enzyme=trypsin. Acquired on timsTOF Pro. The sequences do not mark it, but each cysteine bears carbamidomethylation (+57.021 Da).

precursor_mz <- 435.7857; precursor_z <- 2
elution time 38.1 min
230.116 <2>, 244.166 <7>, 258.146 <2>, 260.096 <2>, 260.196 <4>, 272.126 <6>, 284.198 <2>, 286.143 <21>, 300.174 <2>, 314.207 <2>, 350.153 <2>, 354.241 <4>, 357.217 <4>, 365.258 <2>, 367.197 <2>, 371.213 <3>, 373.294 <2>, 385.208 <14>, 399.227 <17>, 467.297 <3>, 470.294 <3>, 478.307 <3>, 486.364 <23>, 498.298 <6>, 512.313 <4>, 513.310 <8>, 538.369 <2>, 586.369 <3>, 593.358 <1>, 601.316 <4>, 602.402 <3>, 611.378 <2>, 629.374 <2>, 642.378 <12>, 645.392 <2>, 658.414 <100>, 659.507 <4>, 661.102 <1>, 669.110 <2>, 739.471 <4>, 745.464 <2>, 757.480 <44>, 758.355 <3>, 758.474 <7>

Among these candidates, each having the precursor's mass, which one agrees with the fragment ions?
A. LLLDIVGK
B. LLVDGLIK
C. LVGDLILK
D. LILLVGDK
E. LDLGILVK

C, sequence LVGDLILK.

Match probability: 95%
Ion assignments: 260.20 [y2], 486.36 [y4], 658.41 [y6], 757.48 [y7], 385.21 [b4], 498.30 [b5], 611.38 [b6], 739.47 [y7-H2O], 367.20 [b4-H2O], 593.36 [b6-H2O], 470.29 [a5], 272.13 [int(VGD)], 399.23 [int(GDLI)]